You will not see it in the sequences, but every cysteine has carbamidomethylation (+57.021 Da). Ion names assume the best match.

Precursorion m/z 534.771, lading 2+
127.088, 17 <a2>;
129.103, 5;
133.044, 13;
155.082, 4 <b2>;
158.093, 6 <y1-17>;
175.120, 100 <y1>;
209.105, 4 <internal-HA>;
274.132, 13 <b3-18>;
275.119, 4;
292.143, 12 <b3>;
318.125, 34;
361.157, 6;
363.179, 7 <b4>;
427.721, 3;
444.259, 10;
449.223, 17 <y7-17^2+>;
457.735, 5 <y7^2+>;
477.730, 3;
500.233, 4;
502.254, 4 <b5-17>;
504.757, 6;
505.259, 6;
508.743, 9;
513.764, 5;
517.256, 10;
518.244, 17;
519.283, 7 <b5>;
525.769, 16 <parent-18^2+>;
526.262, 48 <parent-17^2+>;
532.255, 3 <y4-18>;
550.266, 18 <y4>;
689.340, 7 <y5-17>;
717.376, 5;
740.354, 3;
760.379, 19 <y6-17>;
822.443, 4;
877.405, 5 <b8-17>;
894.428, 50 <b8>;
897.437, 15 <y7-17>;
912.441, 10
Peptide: GPHARPYDR
Confidence in the match: very high, 99%
Next best: nothing close
Modifications: none; Organism: Trichoplusia ni; Order not shown by the fragments: G1-P2, P6-D8

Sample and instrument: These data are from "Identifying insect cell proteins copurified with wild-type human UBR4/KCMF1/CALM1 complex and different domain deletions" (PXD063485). organism=Trichoplusia ni. Digestion was done with trypsin. The peptide ions were fragmented by HCD; the mass spectrometer was Orbitrap Exploris 480.